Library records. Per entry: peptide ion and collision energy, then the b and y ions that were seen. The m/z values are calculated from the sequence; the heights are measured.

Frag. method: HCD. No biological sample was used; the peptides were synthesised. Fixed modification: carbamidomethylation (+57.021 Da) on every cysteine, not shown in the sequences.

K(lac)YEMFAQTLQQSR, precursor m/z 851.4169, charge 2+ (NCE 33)
1501.710 (0.231) y12
1338.647 (1.000) y11
1209.604 (0.770) y10
1078.564 (0.938) y9
970.434 (0.008) b7
931.496 (0.960) y8
860.458 (0.490) y7
842.375 (0.009) b6
771.338 (0.030) b5
732.400 (0.410) y6
631.352 (0.202) y5
624.270 (0.075) b4
518.268 (0.245) y4
493.229 (0.908) b3
390.210 (0.174) y3
364.187 (0.548) b2
262.151 (0.118) y2
175.119 (0.109) y1

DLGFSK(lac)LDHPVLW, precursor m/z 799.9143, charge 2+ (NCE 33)
1394.731 (0.148) b12
1370.710 (0.344) y11
1313.689 (0.106) y10
1281.647 (0.264) b11
1182.579 (0.101) b10
1166.620 (1.000) y9
1085.526 (0.222) b9
1079.588 (0.259) y8
948.467 (0.051) b8
879.472 (0.217) y7
833.440 (0.042) b7
766.388 (0.145) y6
720.356 (0.082) b6
651.361 (0.136) y5
520.240 (0.040) b5
514.302 (0.314) y4
433.208 (0.118) b4
417.250 (0.012) y3
318.181 (0.565) y2
286.140 (0.984) b3
229.118 (0.926) b2
205.097 (0.706) y1

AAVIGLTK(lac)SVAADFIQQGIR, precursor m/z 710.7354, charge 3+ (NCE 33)
1304.696 (0.277) y12
1217.664 (0.263) y11
1118.595 (0.638) y10
1047.558 (0.683) y9
976.521 (0.599) y8
861.494 (0.600) y7
714.426 (0.419) y6
609.336 (0.264) y11^2
601.342 (0.807) y5
525.340 (0.246) b6
524.283 (0.168) y9^2
473.283 (0.392) y4
412.255 (0.356) b5
355.234 (0.167) b4
345.224 (0.261) y3
242.150 (1.000) b3
175.119 (0.533) y1
143.081 (0.228) b2

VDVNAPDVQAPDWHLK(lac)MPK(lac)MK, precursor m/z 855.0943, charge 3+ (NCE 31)
1625.818 (0.081) y12
1554.781 (0.434) y11
1457.728 (0.079) y10
1232.604 (0.101) y20^2
1221.575 (0.088) b12
1156.622 (0.131) y8
1125.556 (0.031) y18^2
1068.534 (0.117) y17^2
1033.016 (0.571) y16^2
1019.563 (0.248) y7
1009.495 (0.130) b10
994.980 (0.115) b17^2
926.976 (0.144) y14^2
906.479 (0.252) y6
877.442 (0.555) y13^2
810.399 (0.180) b8
777.894 (0.534) y11^2
729.368 (0.107) y10^2
706.363 (0.580) y5
596.304 (0.089) b6
578.815 (0.086) y8^2
575.322 (0.568) y4
499.251 (0.666) b5
478.269 (0.029) y3
428.214 (0.366) b4
314.171 (0.278) b3
278.153 (0.084) y2
215.103 (0.696) b2
147.113 (1.000) y1

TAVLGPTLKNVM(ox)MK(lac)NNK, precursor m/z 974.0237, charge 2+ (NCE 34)
1372.733 (0.299) b13
498.298 (0.196) b10^2
442.266 (0.337) b5
385.245 (1.000) b4
375.199 (0.081) y3
272.160 (0.171) b3
173.092 (0.042) b2
147.113 (0.280) y1

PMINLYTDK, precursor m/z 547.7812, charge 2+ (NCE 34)
997.502 (0.708) y8
948.450 (0.020) b8
866.462 (1.000) y7
753.378 (0.572) y6
732.375 (0.018) b6
639.335 (0.220) y5
569.312 (0.104) b5
526.251 (0.365) y4
456.228 (0.157) b4
363.187 (0.412) y3
342.185 (0.129) b3
262.140 (0.243) y2
229.101 (0.818) b2
147.113 (0.214) y1

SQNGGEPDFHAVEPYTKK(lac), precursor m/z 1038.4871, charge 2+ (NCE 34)
1503.748 (0.337) y12
1368.582 (0.204) b13
1291.668 (0.136) y10
1239.539 (0.181) b12
1144.600 (0.170) y9
1140.470 (0.161) b11
1069.433 (0.173) b10
1007.541 (0.345) y8
936.504 (0.211) y7
837.435 (0.222) y6
752.378 (0.128) y12^2
708.393 (1.000) y5
611.340 (0.098) y4
573.226 (0.072) b6
448.277 (0.451) y3
387.162 (0.068) b4
347.229 (0.592) y2
330.141 (0.113) b3
219.134 (0.395) y1
216.098 (0.380) b2
110.071 (0.118) imm(H)

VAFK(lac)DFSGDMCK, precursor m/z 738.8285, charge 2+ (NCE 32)
1039.473 (0.011) b9
867.425 (0.125) b7
844.333 (0.017) y7
780.393 (0.073) b6
633.324 (0.171) b5
610.232 (0.272) y5
585.760 (0.050) b10^2
422.670 (0.015) y7^2
318.181 (0.153) b3
307.143 (0.040) y2
171.113 (1.000) b2
147.113 (0.305) y1

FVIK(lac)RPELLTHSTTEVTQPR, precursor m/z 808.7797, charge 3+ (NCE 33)
1406.815 (0.028) b11
1369.707 (0.027) y12
1269.757 (0.534) b10
1256.623 (0.100) y11
1168.709 (0.267) b9
1155.575 (0.208) y10
1139.132 (0.025) y19^2
1089.598 (0.202) y18^2
1077.084 (0.018) b18^2
1055.625 (0.169) b8
1033.055 (0.079) y17^2
1018.516 (1.000) y9
1013.054 (0.014) b17^2
962.531 (0.036) b16^2
942.541 (0.124) b7
932.997 (0.037) y16^2
931.484 (0.598) y8
912.996 (0.070) b15^2
854.947 (0.044) y15^2
848.475 (0.027) b14^2
830.437 (0.361) y7
797.951 (0.028) b13^2
747.427 (0.132) b12^2
741.899 (0.023) y13^2
729.389 (0.184) y6
716.445 (0.067) b5
703.911 (0.111) b11^2
685.357 (0.016) y12^2
635.382 (0.033) b10^2
628.815 (0.068) y11^2
600.346 (0.184) y5
584.858 (0.027) b9^2
578.291 (0.262) y10^2
560.344 (0.014) b4
528.316 (0.056) b8^2
501.278 (0.123) y4
471.774 (0.018) b7^2
400.230 (0.038) y3
365.198 (0.009) y6^2
360.228 (0.018) b3
272.172 (0.100) y2
247.144 (0.169) b2
175.119 (0.165) y1

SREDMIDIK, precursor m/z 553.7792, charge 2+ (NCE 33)
960.445 (0.074) b8
863.418 (0.012) y7
847.361 (1.000) b7
734.375 (0.007) y6
732.334 (0.064) b6
619.348 (0.011) y5
619.250 (0.125) b5
488.308 (0.007) y4
488.210 (0.104) b4
424.184 (0.010) b7^2
375.224 (0.030) y3
373.183 (0.007) b3
366.671 (0.004) b6^2
260.197 (0.332) y2
244.140 (0.011) b2
147.113 (0.255) y1

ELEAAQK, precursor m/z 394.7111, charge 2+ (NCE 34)
659.372 (0.101) y6
546.288 (1.000) y5
417.246 (0.541) y4
372.177 (0.022) b3
346.208 (0.008) y3
330.190 (0.003) y6^2
275.171 (0.003) y2
243.134 (0.059) b2
209.126 (0.004) y4^2
147.113 (0.101) y1

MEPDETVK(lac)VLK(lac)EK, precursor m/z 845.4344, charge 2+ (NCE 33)
1429.778 (0.434) y11
1332.726 (0.351) y10
1217.699 (0.254) y9
1088.656 (0.502) y8
987.608 (0.458) y7
888.540 (1.000) y6
715.393 (0.365) y11^2
688.424 (0.556) y5
589.356 (0.635) y4
476.271 (0.495) y3
276.155 (0.155) y2
261.090 (0.328) b2
147.113 (0.151) y1

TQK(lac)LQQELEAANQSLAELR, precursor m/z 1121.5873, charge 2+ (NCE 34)
1699.861 (0.434) y15
1571.802 (0.745) y14
1554.776 (0.406) b13
1443.744 (0.521) y13
1314.701 (0.682) y12
1201.617 (0.571) y11
1072.575 (0.891) y10
1001.537 (0.563) y9
930.500 (0.437) y8
688.399 (0.452) y6
543.314 (0.263) b4
430.230 (1.000) b3
288.203 (0.370) y2
230.114 (0.190) b2
175.119 (0.394) y1

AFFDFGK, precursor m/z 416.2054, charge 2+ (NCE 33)
613.298 (0.466) y5
466.230 (0.245) y4
351.203 (1.000) y3
219.113 (0.116) b2
204.134 (0.588) y2
147.113 (0.500) y1